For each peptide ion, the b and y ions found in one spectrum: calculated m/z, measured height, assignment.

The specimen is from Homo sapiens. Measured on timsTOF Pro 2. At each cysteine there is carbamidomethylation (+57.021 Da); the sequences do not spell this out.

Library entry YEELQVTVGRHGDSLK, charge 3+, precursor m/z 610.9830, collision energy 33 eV
1168.643 ... 30 y11
1069.575 ... 60 y10
869.459 ... 59 y8
842.918 ... 70 b15(2+)
834.439 ... 59 y15(2+)
812.437 ... 21 y7
769.918 ... 70 y14(2+)
705.397 ... 100 y13(2+)
656.336 ... 36 y6
648.855 ... 84 y12(2+)
584.825 ... 63 y11(2+)
535.291 ... 42 y10(2+)
422.156 ... 17 b3
293.113 ... 58 b2

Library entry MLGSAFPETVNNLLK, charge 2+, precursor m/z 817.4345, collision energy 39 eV
1389.737 ... 56 y13
1245.684 ... 73 y11
1174.647 ... 40 y10
1027.578 ... 76 y9
601.367 ... 52 y5
487.324 ... 100 y4
460.222 ... 12 b5
389.185 ... 89 b4

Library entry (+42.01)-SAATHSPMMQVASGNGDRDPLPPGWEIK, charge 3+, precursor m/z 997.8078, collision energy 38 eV
1302.092 ... 9 b25(2+)
1241.596 ... 80 y23(2+)
1198.080 ... 39 y22(2+)
1149.554 ... 94 y21(2+)
1084.455 ... 82 b10
1084.034 ... 75 y20(2+)
1083.489 ... 61 b21(2+)
1036.583 ... 19 y9
978.420 ... 79 b19(2+)
826.446 ... 45 y7
825.356 ... 19 b8
729.393 ... 38 y6
654.359 ... 55 y11(2+)
597.263 ... 42 b6
592.265 ... 80 b11(2+)
510.231 ... 46 b5
373.172 ... 81 b4
272.124 ... 100 b3
260.197 ... 38 y2

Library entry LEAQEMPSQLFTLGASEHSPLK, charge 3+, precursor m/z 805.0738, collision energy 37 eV
1399.758 ... 41 y13
1286.674 ... 30 y12
1139.605 ... 7 y11
1127.540 ... 34 b10
1086.044 ... 62 y20(2+)
1038.558 ... 17 y10
1014.456 ... 15 b9
986.496 ... 100 y18(2+)
925.474 ... 35 y9
921.975 ... 32 y17(2+)
868.452 ... 18 y8
856.454 ... 30 y16(2+)
710.383 ... 33 y6
571.272 ... 75 b5
570.306 ... 40 y11(2+)
444.282 ... 7 y4
442.230 ... 32 b4
357.250 ... 47 y3
314.171 ... 33 b3
243.134 ... 58 b2

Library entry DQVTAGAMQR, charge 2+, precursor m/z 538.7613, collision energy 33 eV
833.430 ... 52 y8
734.361 ... 74 y7
633.314 ... 64 y6
562.277 ... 100 y5
444.209 ... 34 b4
244.093 ... 47 b2

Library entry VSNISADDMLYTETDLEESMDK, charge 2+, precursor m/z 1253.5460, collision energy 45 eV
1460.610 ... 66 y12
1310.593 ... 78 b12
1297.546 ... 82 y11
1209.546 ... 61 b11
1196.499 ... 100 y10
1067.456 ... 20 y9
1046.482 ... 87 b10
933.398 ... 21 b9
802.358 ... 60 b8
738.297 ... 23 y6
687.331 ... 47 b7
609.255 ... 9 y5
572.304 ... 24 b6
414.235 ... 81 b4
301.151 ... 92 b3

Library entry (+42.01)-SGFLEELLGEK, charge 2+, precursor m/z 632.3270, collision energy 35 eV
1077.583 ... 30 y9
930.514 ... 6 y8
818.393 ... 29 b7
817.430 ... 32 y7
688.388 ... 40 y6
576.266 ... 41 b5
559.345 ... 42 y5
446.261 ... 100 y4
334.140 ... 38 b3
333.177 ... 66 y3

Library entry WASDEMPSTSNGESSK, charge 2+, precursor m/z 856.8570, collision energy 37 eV
1455.590 ... 30 y14
1124.489 ... 11 y11
1092.430 ... 20 b10
993.448 ... 100 y10
896.396 ... 12 y9
809.364 ... 18 y8
720.266 ... 30 b6
708.316 ... 12 y7
621.284 ... 23 y6
589.225 ... 37 b5
507.241 ... 27 y5
460.183 ... 13 b4
345.156 ... 28 b3
258.124 ... 47 b2

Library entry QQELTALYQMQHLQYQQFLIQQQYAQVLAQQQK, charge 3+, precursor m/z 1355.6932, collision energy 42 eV
1675.835 ... 54 b27(2+)
1673.897 ... 10 y14
1560.813 ... 10 y13
1445.221 ... 76 b23(2+)
1381.192 ... 94 b22(2+)
1304.696 ... 34 y11
1253.133 ... 61 b20(2+)
1241.148 ... 62 y20(2+)
1196.591 ... 10 b19(2+)
1177.119 ... 41 y19(2+)
1140.049 ... 54 b18(2+)
1075.542 ... 12 b9
1066.515 ... 61 b17(2+)
1013.574 ... 46 y9
942.537 ... 69 y8
814.478 ... 50 y7
780.910 ... 100 y13(2+)
715.410 ... 63 y6
671.336 ... 28 b6
602.326 ... 57 y5
600.299 ... 62 b5
531.289 ... 83 y4
403.230 ... 64 y3
275.171 ... 74 y2

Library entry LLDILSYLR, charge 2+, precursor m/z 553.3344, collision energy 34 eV
879.493 ... 51 y7
764.466 ... 100 y6
651.382 ... 64 y5
538.298 ... 94 y4
342.202 ... 72 b3

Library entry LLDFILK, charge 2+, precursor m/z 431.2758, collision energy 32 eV
748.460 ... 24 y6
635.376 ... 33 y5
602.355 ... 23 b5
520.349 ... 21 y4
489.271 ... 11 b4
373.281 ... 21 y3
342.202 ... 31 b3
260.197 ... 100 y2

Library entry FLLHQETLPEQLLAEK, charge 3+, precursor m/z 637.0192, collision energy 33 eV
1040.599 ... 46 y9
982.536 ... 38 b8
927.515 ... 70 y8
881.491 ... 42 y15(2+)
869.452 ... 58 b7
830.462 ... 46 y7
817.451 ... 52 b14(2+)
768.407 ... 93 y13(2+)
768.404 ... 63 b6
701.419 ... 80 y6
639.361 ... 64 b5
573.361 ... 57 y5
520.803 ... 48 y9(2+)
511.303 ... 16 b4
464.261 ... 100 y8(2+)
460.277 ... 77 y4
435.229 ... 98 b7(2+)
347.193 ... 71 y3
276.155 ... 34 y2
261.160 ... 58 b2